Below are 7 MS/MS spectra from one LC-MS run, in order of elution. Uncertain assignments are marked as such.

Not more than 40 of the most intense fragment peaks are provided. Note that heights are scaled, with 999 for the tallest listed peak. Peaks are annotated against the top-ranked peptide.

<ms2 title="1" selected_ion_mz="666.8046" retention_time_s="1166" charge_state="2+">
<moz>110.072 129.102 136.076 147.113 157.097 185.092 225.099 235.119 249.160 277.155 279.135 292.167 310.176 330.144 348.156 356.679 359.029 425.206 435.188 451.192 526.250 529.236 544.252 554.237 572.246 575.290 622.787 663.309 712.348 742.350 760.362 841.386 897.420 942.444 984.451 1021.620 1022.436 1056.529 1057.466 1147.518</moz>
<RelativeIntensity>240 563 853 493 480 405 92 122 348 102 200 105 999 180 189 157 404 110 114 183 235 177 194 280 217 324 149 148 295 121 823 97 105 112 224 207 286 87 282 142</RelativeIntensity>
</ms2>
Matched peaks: -
Best match: not identified
Part of the spectrum fits: SPYSHPHTDYK (2+), giving 147.113 y1, 185.092 b2, 310.176 y2, 348.156 b3, 425.206 y3, 435.188 b4, 526.250 y4, 572.246 b5, 663.309 y5, 760.362 y6, 897.420 y7, 984.451 y8, 1022.436 b9, 1147.518 y9

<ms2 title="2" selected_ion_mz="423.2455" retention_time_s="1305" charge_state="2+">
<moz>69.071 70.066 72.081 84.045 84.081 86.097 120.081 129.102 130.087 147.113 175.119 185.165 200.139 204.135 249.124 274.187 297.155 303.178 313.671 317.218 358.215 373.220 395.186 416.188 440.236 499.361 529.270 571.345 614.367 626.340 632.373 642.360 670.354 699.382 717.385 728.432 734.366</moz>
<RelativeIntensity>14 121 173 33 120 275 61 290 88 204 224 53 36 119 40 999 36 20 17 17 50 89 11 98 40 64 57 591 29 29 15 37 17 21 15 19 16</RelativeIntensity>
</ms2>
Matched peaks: 129.102 y1-18, 86.097 imm(L/I), 147.113 y1, 84.081 imm(K-17), 204.135 y2, 416.188 b4, 130.087 y1-17, 529.270 b5, 642.360 b6, 699.382 b7, 317.218 y3
Best match: RSGDILGK
How sure: leaning, 75%
Next best: something else [doubtful, 25%]

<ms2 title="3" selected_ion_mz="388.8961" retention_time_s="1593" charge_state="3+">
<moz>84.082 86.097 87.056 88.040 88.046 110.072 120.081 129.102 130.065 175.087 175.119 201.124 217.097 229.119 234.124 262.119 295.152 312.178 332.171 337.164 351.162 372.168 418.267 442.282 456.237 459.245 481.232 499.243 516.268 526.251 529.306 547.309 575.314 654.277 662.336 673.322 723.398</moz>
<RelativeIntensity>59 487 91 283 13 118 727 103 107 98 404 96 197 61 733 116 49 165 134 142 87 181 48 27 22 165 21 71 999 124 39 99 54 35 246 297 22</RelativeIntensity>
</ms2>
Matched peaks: -
Best match: unidentified

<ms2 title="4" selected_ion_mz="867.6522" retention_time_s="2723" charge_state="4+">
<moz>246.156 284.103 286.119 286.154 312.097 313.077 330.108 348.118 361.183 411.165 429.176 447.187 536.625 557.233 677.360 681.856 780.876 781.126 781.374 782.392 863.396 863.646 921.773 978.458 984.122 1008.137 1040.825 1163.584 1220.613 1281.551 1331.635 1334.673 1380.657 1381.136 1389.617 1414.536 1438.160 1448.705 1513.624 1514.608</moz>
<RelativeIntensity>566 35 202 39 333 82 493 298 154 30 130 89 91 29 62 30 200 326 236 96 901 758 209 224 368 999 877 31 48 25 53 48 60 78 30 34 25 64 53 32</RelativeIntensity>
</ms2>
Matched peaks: -
Best match: unidentified

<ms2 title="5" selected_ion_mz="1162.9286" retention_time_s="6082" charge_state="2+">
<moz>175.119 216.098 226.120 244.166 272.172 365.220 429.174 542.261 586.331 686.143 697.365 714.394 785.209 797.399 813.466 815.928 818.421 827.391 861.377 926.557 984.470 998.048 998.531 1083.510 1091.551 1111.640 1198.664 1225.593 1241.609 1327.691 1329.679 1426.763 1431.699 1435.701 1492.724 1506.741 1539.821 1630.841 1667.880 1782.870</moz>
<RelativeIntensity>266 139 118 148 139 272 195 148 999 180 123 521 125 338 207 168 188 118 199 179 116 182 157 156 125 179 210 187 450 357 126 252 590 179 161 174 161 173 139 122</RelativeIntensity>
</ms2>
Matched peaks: -
Best match: unidentified

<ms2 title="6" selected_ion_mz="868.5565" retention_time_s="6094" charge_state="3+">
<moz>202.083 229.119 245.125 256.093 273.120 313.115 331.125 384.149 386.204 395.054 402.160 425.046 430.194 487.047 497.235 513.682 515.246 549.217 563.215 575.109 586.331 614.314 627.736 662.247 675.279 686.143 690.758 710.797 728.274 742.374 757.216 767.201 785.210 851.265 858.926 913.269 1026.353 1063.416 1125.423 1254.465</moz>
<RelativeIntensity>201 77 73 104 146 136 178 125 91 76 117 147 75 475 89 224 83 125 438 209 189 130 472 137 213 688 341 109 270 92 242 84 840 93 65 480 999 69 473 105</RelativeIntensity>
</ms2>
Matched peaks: -
Best match: unassigned

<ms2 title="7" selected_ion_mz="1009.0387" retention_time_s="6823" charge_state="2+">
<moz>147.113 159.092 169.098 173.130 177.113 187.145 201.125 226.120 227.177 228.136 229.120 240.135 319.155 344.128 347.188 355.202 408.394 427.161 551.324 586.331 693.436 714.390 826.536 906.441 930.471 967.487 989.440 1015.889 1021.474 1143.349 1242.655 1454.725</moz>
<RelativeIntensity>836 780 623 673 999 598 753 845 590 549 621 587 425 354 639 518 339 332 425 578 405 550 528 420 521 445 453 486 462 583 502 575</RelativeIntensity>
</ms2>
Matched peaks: -
Best match: unidentified

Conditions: This sample is of Mus musculus origin. Sample conditions: material: nuclear extract; extract: GFP-trap immunoprecipitate. Digestion: trypsin. Instrument: Q Exactive HF-X; fragmentation: HCD.